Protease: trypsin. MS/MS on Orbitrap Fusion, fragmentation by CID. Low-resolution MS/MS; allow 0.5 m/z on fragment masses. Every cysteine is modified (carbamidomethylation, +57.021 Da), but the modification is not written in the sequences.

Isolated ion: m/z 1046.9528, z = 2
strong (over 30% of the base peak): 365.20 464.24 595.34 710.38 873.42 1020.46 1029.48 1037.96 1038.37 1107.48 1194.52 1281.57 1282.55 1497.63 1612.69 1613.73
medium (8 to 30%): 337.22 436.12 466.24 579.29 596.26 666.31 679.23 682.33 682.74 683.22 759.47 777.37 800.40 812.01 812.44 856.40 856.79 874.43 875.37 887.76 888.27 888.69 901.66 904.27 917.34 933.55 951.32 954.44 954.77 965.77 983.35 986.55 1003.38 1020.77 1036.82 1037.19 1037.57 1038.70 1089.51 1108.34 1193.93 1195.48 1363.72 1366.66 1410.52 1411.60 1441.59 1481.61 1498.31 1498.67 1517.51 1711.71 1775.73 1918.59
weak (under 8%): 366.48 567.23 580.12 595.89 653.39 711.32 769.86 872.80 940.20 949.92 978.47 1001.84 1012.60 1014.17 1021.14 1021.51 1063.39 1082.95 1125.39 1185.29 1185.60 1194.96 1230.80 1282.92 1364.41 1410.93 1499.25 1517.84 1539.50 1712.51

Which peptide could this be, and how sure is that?
* QGPVVDSESSSFYDEYQR - 99%

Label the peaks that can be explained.
mz,ion
466.24,y3 +YQR
595.34,y4 +E
710.38,y5 +D
873.42,y6 +Y
1020.46,y7 +F
1107.48,y8 +S
1194.52,y9 +S
1281.57,y10 +S
1410.52,y11 +E
1497.63,y12 +S
1612.69,y13 +D
1711.71,y14 +V
954.44,y16++ +PV
812.44,b8
986.55,b10 +SS
1498.67,b14
1003.38,y7-NH3
1089.51,y8-H2O
365.20,b4-NH3
464.24,b5-NH3
579.29,b6-NH3
666.31,b7-NH3
1366.66,b13-NH3
1481.61,b14-NH3
856.40,y6-NH3 or y14++
1038.37,parent-H2O++
580.12,b6-NH3 M+1
711.32,y5 M+1
874.43,y6 M+1
1108.34,y8 M+1
1282.55,y10 M+1
1613.73,y13 M+1
1712.51,y14 M+1

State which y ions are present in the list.
y3, y4, y5, y6, y7, y8, y9, y10, y11, y12, y13, y14 and y16.

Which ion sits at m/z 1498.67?
mz=1498.67; ion=b14; description=the first 14 residues (QGPVVDSESSSFYD), charge 1+

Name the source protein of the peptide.
Uncharacterized protein (AB1Y20_013468, A0AB34IIT3), residues 50 to 67; number of other genes with the same peptide: 1.